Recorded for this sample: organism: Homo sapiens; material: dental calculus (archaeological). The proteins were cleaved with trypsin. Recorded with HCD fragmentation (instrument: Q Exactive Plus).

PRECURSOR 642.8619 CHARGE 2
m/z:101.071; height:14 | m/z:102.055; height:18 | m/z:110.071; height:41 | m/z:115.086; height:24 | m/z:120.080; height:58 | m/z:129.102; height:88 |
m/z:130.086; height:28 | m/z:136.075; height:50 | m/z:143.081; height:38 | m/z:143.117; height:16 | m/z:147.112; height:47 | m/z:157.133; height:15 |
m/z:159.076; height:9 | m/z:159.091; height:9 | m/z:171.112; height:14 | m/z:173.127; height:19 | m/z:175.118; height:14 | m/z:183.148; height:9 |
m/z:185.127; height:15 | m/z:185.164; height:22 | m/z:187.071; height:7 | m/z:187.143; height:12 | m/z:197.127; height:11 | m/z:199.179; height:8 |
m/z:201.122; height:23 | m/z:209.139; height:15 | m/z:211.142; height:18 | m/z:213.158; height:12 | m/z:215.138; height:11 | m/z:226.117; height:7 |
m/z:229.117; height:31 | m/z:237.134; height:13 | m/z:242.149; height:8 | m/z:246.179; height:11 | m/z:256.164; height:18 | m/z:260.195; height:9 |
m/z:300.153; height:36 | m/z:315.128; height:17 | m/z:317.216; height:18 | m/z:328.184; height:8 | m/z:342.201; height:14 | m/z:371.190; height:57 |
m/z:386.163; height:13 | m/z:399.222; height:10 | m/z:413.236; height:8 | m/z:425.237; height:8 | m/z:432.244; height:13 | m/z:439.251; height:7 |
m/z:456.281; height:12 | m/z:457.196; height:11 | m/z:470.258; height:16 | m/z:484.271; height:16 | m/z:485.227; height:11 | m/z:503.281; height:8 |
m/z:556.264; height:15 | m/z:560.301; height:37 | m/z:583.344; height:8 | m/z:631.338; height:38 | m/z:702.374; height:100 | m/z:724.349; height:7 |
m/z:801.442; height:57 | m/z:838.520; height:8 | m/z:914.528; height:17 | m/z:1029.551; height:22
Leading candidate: AALDLVAAGADAVK 0.99
Theoretical neutral mass: 1283.7085 Da
Explained intensity: 68%
Bonds covered: 12 of 13
Order not fixed by the main ion series: none
Fragment assignments:
m/z:101.071; height:14; ann:unknown | m/z:102.055; height:18; ann:unknown | m/z:110.071; height:41; ann:unknown | m/z:115.086; height:24; ann:a2 | m/z:120.080; height:58; ann:unknown | m/z:129.102; height:88; ann:y1-H2O |
m/z:130.086; height:28; ann:y1-NH3 | m/z:136.075; height:50; ann:unknown | m/z:143.081; height:38; ann:b2 | m/z:143.117; height:16; ann:int(VA-CO) | m/z:147.112; height:47; ann:y1 | m/z:157.133; height:15; ann:int(AL-CO) |
m/z:159.076; height:9; ann:int(AD-CO) | m/z:159.091; height:9; ann:unknown | m/z:171.112; height:14; ann:int(VA) | m/z:173.127; height:19; ann:unknown | m/z:175.118; height:14; ann:unknown | m/z:183.148; height:9; ann:unknown |
m/z:185.127; height:15; ann:int(AL) | m/z:185.164; height:22; ann:int(LV-CO) | m/z:187.071; height:7; ann:int(AD) | m/z:187.143; height:12; ann:unknown | m/z:197.127; height:11; ann:unknown | m/z:199.179; height:8; ann:unknown |
m/z:201.122; height:23; ann:int(LD-CO) | m/z:209.139; height:15; ann:unknown | m/z:211.142; height:18; ann:unknown | m/z:213.158; height:12; ann:int(LV) | m/z:215.138; height:11; ann:unknown | m/z:226.117; height:7; ann:unknown |
m/z:229.117; height:31; ann:int(LD) | m/z:237.134; height:13; ann:unknown | m/z:242.149; height:8; ann:int(VAA) | m/z:246.179; height:11; ann:y2 | m/z:256.164; height:18; ann:b3 | m/z:260.195; height:9; ann:unknown |
m/z:300.153; height:36; ann:int(ALD) | m/z:315.128; height:17; ann:int(AGAD) | m/z:317.216; height:18; ann:y3 | m/z:328.184; height:8; ann:int(DLV) | m/z:342.201; height:14; ann:int(LDL) | m/z:371.190; height:57; ann:b4 |
m/z:386.163; height:13; ann:unknown | m/z:399.222; height:10; ann:int(DLVA) | m/z:413.236; height:8; ann:int(ALDL) | m/z:425.237; height:8; ann:unknown | m/z:432.244; height:13; ann:y4 | m/z:439.251; height:7; ann:unknown |
m/z:456.281; height:12; ann:a5 | m/z:457.196; height:11; ann:unknown | m/z:470.258; height:16; ann:unknown | m/z:484.271; height:16; ann:b5 | m/z:485.227; height:11; ann:unknown | m/z:503.281; height:8; ann:y5 |
m/z:556.264; height:15; ann:unknown | m/z:560.301; height:37; ann:y6 | m/z:583.344; height:8; ann:b6 | m/z:631.338; height:38; ann:y7 | m/z:702.374; height:100; ann:y8 | m/z:724.349; height:7; ann:unknown |
m/z:801.442; height:57; ann:y9 | m/z:838.520; height:8; ann:unknown | m/z:914.528; height:17; ann:y10 | m/z:1029.551; height:22; ann:y11